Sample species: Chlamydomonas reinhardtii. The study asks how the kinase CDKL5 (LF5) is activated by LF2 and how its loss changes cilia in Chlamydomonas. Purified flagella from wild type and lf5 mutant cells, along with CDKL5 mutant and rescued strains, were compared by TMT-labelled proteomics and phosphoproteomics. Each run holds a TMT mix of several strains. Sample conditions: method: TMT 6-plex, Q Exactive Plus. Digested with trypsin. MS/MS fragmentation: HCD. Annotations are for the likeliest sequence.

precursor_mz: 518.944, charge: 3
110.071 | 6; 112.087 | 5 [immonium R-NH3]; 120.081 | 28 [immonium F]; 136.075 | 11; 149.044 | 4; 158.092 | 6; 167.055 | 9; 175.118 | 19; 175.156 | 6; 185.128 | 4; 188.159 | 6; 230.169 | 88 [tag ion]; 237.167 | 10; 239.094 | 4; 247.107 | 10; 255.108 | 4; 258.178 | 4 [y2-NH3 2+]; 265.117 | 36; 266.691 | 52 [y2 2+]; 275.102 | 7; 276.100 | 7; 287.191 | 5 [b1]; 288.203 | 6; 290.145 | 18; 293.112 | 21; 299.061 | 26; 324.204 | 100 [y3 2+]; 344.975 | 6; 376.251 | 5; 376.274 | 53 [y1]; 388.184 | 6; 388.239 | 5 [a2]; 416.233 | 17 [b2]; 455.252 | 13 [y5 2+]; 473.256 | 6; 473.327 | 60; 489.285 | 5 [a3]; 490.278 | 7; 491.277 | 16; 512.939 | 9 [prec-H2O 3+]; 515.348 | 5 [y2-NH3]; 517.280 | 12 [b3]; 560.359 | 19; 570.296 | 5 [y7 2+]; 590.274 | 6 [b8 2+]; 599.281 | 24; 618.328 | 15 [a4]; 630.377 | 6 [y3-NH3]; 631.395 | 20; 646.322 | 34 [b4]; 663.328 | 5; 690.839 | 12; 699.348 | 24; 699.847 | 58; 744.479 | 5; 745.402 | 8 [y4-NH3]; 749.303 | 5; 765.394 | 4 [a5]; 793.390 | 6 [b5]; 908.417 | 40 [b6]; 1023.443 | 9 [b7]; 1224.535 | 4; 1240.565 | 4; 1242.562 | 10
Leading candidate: [TMT6plex]-GETEFDDRK[TMT6plex] (confidence 99%)
Molecular formula: C61[13C]8H109N15[15N]2O23; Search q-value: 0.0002; Observed mass: 1553.810 Da; Residues the ladder does not order: none